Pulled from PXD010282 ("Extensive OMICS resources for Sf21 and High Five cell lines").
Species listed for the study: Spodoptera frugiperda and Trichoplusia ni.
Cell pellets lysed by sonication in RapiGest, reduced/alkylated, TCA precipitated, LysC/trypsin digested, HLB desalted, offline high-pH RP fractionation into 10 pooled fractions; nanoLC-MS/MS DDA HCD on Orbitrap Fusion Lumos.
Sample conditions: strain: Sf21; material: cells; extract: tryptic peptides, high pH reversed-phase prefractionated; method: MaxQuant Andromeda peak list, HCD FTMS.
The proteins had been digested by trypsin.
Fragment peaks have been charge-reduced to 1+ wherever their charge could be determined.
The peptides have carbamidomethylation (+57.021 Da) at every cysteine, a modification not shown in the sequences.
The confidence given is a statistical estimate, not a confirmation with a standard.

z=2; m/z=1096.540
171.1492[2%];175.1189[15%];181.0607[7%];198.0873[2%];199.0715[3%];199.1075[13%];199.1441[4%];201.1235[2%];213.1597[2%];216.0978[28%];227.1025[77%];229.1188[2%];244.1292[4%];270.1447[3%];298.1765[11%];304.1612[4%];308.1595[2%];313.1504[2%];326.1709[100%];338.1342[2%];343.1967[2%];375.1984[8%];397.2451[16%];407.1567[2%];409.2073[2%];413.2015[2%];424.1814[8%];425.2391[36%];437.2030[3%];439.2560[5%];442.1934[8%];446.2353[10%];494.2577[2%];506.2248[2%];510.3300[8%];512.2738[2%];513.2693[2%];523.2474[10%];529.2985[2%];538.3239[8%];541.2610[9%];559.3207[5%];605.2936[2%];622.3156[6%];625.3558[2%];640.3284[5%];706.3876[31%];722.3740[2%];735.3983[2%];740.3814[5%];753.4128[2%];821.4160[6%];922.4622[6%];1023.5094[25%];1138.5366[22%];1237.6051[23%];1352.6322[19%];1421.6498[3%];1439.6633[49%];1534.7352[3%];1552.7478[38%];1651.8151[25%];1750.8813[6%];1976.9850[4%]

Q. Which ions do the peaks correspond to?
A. 175.12 = y1 | 304.16 = y2 | 375.20 = y3 | 446.24 = y4 | 559.32 = y5 | 706.39 = y6 | 821.42 = y7 | 922.46 = y8 | 1023.51 = y9 | 1138.54 = y10 | 1237.61 = y11 | 1352.63 = y12 | 1439.66 = y13 | 1552.75 = y14 | 1651.82 = y15 | 1750.88 = y16 | 1976.99 = y18 | 216.10 = b2 | 313.15 = b3 | 442.19 = b4 | 541.26 = b5 | 640.33 = b6 | 753.41 = b7 | 1421.65 = y13-H2O | 1534.74 = y14-H2O | 198.09 = b2-H2O | 199.07 = b2-NH3 | 424.18 = b4-H2O | 523.25 = b5-H2O | 622.32 = b6-H2O | 735.40 = b7-H2O | 513.27 = a5 | 171.15 = internal VV-CO | 199.11 = internal PE-CO | 199.14 = internal VV | 201.12 = internal LS | 213.16 = internal VL | 227.10 = internal PE | 229.12 = internal EV | 308.16 = internal PEV-H2O | 326.17 = internal PEV | 425.24 = internal PEVV | 538.32 = internal PEVVL | 625.36 = internal PEVVLS

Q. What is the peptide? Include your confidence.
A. SQPEVVLSDVDTTDFLAAER (99%)

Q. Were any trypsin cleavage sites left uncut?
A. There are none.

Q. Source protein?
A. Uncharacterized protein LOC118278690 isoform X1 (LOC118278690, A0A9R0E6L3, Spodoptera frugiperda), residues 633 to 652; it is shared, with other genes numbering 2.

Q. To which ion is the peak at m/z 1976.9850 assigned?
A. At m/z 1976.9850 the ion is y18, which denotes the last 18 residues (PEVVLSDVDTTDFLAAER), charge 1+.

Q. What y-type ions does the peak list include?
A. y1, y2, y3, y4, y5, y6, y7, y8, y9, y10, y11, y12, y13, y14, y15, y16 and y18.